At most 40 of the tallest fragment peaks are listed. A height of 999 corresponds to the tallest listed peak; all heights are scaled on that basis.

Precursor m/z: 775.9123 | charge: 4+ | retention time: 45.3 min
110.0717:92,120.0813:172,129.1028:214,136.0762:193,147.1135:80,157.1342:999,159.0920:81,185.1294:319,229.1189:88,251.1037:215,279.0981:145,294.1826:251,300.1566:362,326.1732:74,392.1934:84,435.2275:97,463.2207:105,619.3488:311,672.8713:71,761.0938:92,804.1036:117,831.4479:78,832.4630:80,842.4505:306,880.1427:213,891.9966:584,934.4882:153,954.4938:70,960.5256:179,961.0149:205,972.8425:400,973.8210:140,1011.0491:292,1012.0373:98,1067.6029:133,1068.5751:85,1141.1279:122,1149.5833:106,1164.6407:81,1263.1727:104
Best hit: AIDYLDEFLTHPLVEGRLDNAVPVEFK
Estimated confidence: high, 99%
Modified residues: none | Calculated monoisotopic mass: 3099.5917 Da | Mass error: +9.1 ppm | Intensity explained: 85% | Bond coverage: 14 of 26 | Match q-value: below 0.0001 | Protein's organism: Methanococcus maripaludis | Observed mass: 3099.620 Da | Order not fixed by the main ion series: A1-I2, P12-E15, G16-V22, P23-E25
Labelled peaks: H immonium (110.0717); F immonium (120.0813); y1-H2O (129.1028); Y immonium (136.0762); y1 (147.1135); a2 (157.1342); b2 (185.1294); int. ID (229.1189); int. DY-CO (251.1037); int. DY (279.0981); y2 (294.1826); b3 (300.1566); int. PVE (326.1732); a4 (435.2275); b4 (463.2207); y5 (619.3488); y12++ (672.8713); y20+++ (761.0938); y21+++ (804.1036); y22+++ (842.4505); y23+++ (880.1427); y16++ (891.9966); y24+++ (934.4882); y17++ (960.5256); y25+++ (972.8425); y18++ (1011.0491); y19++ (1067.6029); y20++ (1141.1279); y22++ (1263.1727)

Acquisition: The study covers Nitratidesulfovibrio vulgaris str. Hildenborough and Methanococcus maripaludis S2. Sample details: material: whole cells; medium: CCMA medium, anaerobic, 37 °C; time: stationary phase. Cleaved with trypsin. Spectra were acquired by HCD fragmentation; the instrument was Orbitrap Exploris 480.